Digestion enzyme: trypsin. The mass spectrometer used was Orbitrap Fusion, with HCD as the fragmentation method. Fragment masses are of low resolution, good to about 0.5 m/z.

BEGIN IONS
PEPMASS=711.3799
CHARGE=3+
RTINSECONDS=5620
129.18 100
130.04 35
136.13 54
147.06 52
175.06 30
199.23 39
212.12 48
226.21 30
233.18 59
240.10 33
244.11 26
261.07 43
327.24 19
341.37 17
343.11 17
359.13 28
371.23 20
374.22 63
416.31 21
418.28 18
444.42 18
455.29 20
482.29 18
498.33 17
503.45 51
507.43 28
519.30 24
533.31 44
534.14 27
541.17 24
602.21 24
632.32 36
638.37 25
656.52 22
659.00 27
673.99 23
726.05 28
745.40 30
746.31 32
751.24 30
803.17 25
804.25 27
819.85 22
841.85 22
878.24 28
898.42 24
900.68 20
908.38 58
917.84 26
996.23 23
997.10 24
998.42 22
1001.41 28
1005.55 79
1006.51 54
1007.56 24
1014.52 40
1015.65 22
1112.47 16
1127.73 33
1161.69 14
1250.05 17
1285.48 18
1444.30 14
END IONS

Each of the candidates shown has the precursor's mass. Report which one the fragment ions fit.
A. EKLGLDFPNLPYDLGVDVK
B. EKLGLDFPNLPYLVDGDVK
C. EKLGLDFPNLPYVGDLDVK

Choice B, EKLGLDFPNLPYLVDGDVK. Matching the b and y ions to the spectrum gives 14 for A, 18 for B and 14 for C.

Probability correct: 98%
Peak labels: 129.18 -> y1-H2O | 1005.55 -> y9 | 908.38 -> y8 | 136.13 -> Imm-Y | 1006.51 -> y9 isotope | 147.06 -> y1 | 503.45 -> y9 2+ | 533.31 -> y5 | 1014.52 -> b9 | 632.32 -> y6 | 240.10 -> b2-H2O | 1127.73 -> b10 | 751.24 -> b13 2+ | 745.40 -> y7 | 638.37 -> b6-H2O | 1015.65 -> b9 isotope | 656.52 -> y12-H2O 2+ or b6 | 371.23 -> b3 | 418.28 -> y4 | 343.11 -> y3-H2O or a3